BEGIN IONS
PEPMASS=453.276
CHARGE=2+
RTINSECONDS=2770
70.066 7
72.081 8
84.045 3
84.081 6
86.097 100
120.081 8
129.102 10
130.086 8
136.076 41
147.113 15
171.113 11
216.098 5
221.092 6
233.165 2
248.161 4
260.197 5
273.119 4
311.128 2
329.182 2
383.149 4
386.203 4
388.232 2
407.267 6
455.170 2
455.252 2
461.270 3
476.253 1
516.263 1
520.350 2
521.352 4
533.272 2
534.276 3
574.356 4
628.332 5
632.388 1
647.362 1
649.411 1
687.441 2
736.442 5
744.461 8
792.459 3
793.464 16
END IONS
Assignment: LGSQIFIK
ID confidence: almost certain, 99%
Other contenders: n/a
Neutral mass: 904.537 Da; Stretches of unproven order: S3-Q4
Fragment matches:
imm(Q-NH3): 84.045
imm(K-NH3): 84.081
imm(L/I): 86.097
imm(F): 120.081
y1-H2O+: 129.102
y1-NH3+: 130.086
y1+: 147.113
b2+: 171.113
int. SQ: 216.098
y2+: 260.197
int. GSQ: 273.119
int. SQI: 329.182
b4+: 386.203
y3+: 407.267
int. SQIF: 476.253
y4+: 520.350
y7+: 792.459

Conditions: Source organism: Mus musculus. Sample conditions: material: nuclear extract; extract: GFP-trap immunoprecipitate. Protease used: trypsin. Recorded with HCD fragmentation (instrument: Q Exactive HF-X).